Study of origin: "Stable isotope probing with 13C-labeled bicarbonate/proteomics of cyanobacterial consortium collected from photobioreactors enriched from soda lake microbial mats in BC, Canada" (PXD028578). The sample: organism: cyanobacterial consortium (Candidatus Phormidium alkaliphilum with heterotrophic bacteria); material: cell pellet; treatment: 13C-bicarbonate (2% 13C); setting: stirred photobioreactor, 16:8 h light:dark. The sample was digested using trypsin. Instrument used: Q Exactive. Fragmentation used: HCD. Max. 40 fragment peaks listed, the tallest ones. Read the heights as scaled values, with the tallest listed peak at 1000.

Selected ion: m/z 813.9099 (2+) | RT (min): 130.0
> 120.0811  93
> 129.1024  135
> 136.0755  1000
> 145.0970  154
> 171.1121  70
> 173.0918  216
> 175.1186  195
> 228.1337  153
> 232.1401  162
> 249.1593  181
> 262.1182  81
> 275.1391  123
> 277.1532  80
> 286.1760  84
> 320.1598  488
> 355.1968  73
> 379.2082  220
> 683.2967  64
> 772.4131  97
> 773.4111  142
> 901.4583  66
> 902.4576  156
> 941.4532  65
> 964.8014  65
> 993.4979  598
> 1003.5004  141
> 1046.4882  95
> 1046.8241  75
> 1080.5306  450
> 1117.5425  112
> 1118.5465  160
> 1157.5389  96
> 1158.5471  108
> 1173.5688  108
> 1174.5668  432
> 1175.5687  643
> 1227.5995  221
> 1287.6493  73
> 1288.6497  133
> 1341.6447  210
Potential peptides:
1. TAINFSPNYETITR 0.90
Modifications: none
Explained intensity: 44%
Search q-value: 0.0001
Annotation:
120.08: immonium F
136.08: immonium Y
145.10: a2
173.09: b2
175.12: y1
228.13: int IN
262.12: int NF
286.18: b3
993.50: y8
1080.53: y9
1227.60: y10
1341.64: y11